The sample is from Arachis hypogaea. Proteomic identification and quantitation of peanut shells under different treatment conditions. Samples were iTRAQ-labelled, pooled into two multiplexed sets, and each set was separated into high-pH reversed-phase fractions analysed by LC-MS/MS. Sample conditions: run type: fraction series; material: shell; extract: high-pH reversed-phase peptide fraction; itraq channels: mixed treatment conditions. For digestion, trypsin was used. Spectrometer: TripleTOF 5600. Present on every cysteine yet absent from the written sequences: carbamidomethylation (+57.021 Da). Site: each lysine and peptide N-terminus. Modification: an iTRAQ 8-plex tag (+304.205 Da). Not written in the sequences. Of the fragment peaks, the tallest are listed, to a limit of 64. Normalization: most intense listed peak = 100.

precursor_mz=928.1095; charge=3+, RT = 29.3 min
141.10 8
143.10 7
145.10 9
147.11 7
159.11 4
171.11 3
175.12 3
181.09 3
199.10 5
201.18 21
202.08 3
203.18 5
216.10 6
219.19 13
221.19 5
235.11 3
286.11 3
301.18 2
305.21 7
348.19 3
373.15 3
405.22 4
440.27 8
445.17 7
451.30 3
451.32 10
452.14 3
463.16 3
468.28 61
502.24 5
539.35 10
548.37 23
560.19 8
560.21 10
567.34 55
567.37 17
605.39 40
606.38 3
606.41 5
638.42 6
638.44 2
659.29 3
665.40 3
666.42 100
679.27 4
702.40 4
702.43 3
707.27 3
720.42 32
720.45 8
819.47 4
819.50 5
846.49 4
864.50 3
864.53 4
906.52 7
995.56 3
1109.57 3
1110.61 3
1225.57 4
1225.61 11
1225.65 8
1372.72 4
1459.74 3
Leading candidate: YVVPTMDDFSNTDSSVN(deam)GPK
Confidence in the match: 99%
Also possible: none in contention
Formula: C107[13C]14H188N28[15N]2O42S
Calculated monoisotopic mass: 2781.3629 Da
Intensity explained: 60%
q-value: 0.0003
Measured neutral mass: 2781.307 Da
What each peak is:
- int. NT, 216.10
- int. FS, 235.11
- a1+, 440.27
- y1+, 451.32
- b1+, 468.28
- a2+, 539.35
- y2+, 548.37
- b2+, 567.34
- y3+, 605.39
- a3+, 638.42
- b3+, 666.42
- y4+, 720.42
- y5+, 819.50
- y6+, 906.52
- b6+, 995.56
- b8+, 1225.61